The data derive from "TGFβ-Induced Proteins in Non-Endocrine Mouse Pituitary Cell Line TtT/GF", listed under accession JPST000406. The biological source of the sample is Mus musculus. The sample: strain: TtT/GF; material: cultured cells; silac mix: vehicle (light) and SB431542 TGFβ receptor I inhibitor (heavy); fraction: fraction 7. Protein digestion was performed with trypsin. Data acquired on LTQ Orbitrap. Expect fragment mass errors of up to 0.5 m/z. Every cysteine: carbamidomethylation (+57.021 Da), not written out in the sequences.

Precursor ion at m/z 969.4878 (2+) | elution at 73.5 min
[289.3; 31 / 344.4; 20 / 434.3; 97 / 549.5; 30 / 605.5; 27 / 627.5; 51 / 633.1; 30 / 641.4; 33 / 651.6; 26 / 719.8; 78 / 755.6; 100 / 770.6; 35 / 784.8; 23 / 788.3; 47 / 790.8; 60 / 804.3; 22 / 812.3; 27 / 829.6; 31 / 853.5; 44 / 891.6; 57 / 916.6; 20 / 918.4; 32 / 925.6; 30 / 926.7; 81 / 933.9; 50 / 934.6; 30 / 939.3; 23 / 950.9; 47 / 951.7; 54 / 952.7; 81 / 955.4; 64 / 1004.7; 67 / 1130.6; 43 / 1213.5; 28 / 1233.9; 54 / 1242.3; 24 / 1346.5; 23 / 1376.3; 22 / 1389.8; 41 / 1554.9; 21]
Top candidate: ACGDSTLTQITAGLDPVGR[Label:13C(6)] [confident, 99%]
Mods: a heavy SILAC label on R19; Error: -0.5 ppm; Matched intensity: 36%; Measured neutral mass: 1936.961 Da; Order not fixed by the main ion series: A1-G3, D4-L7, T8-Q9, G13-L14, P16-R19
Assigned peaks: {"289.3": "b3", "434.3": "y4", "549.5": "y5", "719.8": "y7", "788.3": "b8-H2O", "790.8": "y8", "891.6": "y9", "916.6": "b9-H2O", "934.6": "b9", "1004.7": "y10", "1233.9": "y12", "1389.8": "b14"}